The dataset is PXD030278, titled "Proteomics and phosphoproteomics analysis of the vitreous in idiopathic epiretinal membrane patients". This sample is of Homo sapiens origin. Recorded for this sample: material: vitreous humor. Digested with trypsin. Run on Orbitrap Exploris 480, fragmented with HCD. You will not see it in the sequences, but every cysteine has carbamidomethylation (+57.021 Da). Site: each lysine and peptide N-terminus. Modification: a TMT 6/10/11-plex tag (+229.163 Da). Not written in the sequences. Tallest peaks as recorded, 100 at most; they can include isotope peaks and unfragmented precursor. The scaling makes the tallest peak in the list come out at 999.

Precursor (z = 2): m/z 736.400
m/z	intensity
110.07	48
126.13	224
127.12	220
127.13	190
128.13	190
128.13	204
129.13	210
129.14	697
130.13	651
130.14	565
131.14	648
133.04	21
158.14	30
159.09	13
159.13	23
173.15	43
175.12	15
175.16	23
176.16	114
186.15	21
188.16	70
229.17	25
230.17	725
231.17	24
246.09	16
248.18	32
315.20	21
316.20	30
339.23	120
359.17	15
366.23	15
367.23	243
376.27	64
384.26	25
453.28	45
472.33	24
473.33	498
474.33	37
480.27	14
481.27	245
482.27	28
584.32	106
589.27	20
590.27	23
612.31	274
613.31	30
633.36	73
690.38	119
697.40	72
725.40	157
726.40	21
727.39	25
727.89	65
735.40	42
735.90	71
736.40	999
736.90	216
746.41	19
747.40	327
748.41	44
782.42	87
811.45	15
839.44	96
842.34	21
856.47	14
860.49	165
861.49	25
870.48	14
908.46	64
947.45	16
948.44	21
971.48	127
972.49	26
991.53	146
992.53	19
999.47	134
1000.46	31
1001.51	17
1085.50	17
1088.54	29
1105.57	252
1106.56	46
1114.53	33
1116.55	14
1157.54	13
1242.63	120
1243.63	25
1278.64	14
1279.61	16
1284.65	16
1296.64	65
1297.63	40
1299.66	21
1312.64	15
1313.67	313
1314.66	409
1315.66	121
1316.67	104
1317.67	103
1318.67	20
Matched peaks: 110.07 [imm H]; 126.13 [tag reporter]; 127.12 [tag reporter]; 127.13 [tag reporter]; 128.13 [tag reporter]; 128.13 [tag reporter]; 129.13 [tag reporter]; 129.14 [tag reporter]; 130.13 [tag reporter]; 130.14 [tag reporter]; 131.14 [tag reporter]; 133.04 [imm C(cam)]; 230.17 [tag ion]; 231.17 [tag ion M+1]; 246.09 [int. NM]; 339.23 [a1]; 359.17 [int. NML]; 367.23 [b1]; 376.27 [y1]; 453.28 [a2]; 473.33 [y2]; 474.33 [y2 M+1]; 481.27 [b2]; 584.32 [a3]; 612.31 [b3]; 613.31 [b3 M+1]; 633.36 [y3]; 690.38 [y4]; 697.40 [a4]; 725.40 [b4]; 726.40 [b4 M+1]; 727.39 [p-H2O^2]; 727.89 [p-NH3^2]; 736.40 [p^2]; 736.90 [p^2 M+1]; 747.40 [y5]; 748.41 [y5 M+1]; 782.42 [b5]; 811.45 [a6]; 839.44 [b6]; 860.49 [y6]; 861.49 [y6 M+1]; 971.48 [a7]; 972.49 [a7 M+1]; 991.53 [y7]; 992.53 [y7 M+1]; 999.47 [b7]; 1088.54 [y8-NH3]; 1105.57 [y8]; 1106.56 [y8 M+1]
Proposed peptide: HNMLGGCPK - 0.99
Calculated monoisotopic mass: 1470.7841 Da
Matched intensity: 80%
Protein match: Glutathione S-transferase class-mu 26 kDa isozyme (P08515)